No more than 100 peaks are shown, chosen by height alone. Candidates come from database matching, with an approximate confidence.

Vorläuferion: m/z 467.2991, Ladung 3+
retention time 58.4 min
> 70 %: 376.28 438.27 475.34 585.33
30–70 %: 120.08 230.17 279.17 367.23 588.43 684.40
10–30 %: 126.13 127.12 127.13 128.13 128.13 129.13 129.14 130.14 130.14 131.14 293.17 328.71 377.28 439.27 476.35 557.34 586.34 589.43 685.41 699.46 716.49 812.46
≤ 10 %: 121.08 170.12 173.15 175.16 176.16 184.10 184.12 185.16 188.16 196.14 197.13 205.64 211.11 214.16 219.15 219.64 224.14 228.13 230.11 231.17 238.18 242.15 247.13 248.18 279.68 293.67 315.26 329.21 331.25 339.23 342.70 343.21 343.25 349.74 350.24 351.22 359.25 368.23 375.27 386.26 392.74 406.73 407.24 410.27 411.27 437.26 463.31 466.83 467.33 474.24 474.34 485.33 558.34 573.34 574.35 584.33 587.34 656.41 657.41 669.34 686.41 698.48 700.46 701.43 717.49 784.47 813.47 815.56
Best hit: [TMT6plex]-HAFVQLVK[TMT6plex]
Match probability: 99%
Formula: C61[13C]8H112N14[15N]2O14
Explained intensity: 87%
Cleavages seen: 7 of 7
Organism: Drosophila melanogaster
Fragment matches:
* 438.27 = b2
* 585.33 = b3
* 376.28 = y1
* 475.34 = y2
* 367.23 = b1
* 588.43 = y3
* 120.08 = immonium F
* 684.40 = b4
* 230.17 = tag ion
* 586.34 = b3 isotope
* 699.46 = y4-NH3
* 293.17 = b3²⁺
* 130.14 = reporter ion
* 129.13 = reporter ion
* 130.14 = reporter ion
* 131.14 = reporter ion
* 557.34 = a3
* 439.27 = b2 isotope
* 128.13 = reporter ion
* 476.35 = y2 isotope
* 812.46 = b5
* 127.13 = reporter ion
* 129.14 = reporter ion
* 685.41 = b4 isotope
* 127.12 = reporter ion
* 716.49 = y4
* 126.13 = reporter ion
* 128.13 = reporter ion
* 589.43 = y3 isotope
* 377.28 = y1 isotope
* 656.41 = a4
* 219.64 = b2²⁺
* 410.27 = a2
* 339.23 = a1
* 342.70 = b4²⁺
* 813.47 = b5 isotope
* 368.23 = b1 isotope
* 700.46 = y4-NH3 isotope
* 293.67 = b3²⁺ isotope
* 228.13 = int VQ
* 184.12 = b1²⁺
* 406.73 = b5²⁺
* 558.34 = a3 isotope
* 717.49 = y4 isotope
* 214.16 = int QL-CO
* 657.41 = a4 isotope
* 231.17 = tag ion isotope
* 698.48 = y4-H2O
* 784.47 = a5
* 121.08 = immonium F isotope
* 359.25 = y1-NH3
* 587.34 = b3 2nd isotope
* 407.24 = b5²⁺ isotope
* 411.27 = a2 isotope
* 242.15 = int QL
* 343.21 = b4²⁺ isotope
* 815.56 = y5
* 238.18 = y2²⁺
* 686.41 = b4 2nd isotope

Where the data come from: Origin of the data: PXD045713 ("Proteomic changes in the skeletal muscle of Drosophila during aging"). Species sampled: Drosophila melanogaster. Enzyme: trypsin. Fragment spectra were generated by HCD and measured on Orbitrap Fusion.